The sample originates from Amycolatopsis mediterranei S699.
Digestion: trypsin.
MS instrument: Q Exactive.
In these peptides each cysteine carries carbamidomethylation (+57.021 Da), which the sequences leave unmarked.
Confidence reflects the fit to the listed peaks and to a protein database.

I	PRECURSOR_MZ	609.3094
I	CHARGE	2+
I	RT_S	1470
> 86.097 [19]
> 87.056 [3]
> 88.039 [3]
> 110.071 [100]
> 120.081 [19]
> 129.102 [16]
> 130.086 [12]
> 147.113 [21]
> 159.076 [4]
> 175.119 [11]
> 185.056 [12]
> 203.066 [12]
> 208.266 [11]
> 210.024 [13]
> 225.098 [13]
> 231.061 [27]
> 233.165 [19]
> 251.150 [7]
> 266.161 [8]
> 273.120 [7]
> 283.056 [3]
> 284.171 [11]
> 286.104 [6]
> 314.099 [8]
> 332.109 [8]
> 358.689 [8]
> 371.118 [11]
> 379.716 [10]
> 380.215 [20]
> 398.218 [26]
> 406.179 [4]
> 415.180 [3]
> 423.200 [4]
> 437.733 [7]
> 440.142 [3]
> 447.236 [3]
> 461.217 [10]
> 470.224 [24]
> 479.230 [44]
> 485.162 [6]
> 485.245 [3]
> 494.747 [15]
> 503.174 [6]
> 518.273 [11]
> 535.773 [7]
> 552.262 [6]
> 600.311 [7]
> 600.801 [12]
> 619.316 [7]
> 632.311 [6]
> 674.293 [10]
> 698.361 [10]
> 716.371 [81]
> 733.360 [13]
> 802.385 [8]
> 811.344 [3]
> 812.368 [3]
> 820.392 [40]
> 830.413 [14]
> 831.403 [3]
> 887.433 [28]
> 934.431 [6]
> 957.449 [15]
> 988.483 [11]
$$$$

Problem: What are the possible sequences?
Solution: {"FLHSTGQYHK": "high"}

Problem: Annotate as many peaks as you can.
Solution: [(86.097, "imm. L/I"), (110.071, "imm. H"), (120.081, "imm. F"), (129.102, "y1-H2O"), (130.086, "y1-NH3"), (147.113, "y1"), (159.076, "internal TG"), (225.098, "internal HS"), (233.165, "a2"), (251.150, "internal LH"), (266.161, "y2-H2O"), (284.171, "y2"), (398.218, "b3"), (447.236, "y3"), (470.224, "y8-H2O(2+)"), (479.230, "y8(2+)"), (485.245, "b4"), (535.773, "y9(2+)"), (600.801, "precursor-NH3(2+)"), (632.311, "y5"), (733.360, "y6"), (802.385, "y7-H2O"), (820.392, "y7"), (934.431, "b8"), (957.449, "y8")]
Likely co-fragmented peptide: DDTGNPTHSFK/2 at m/z 609.77, with b2 231.061, b3 332.109, b5 503.174, y4 518.273, y5 619.316, y6 716.371, y7 830.413, y8 887.433, y9 988.483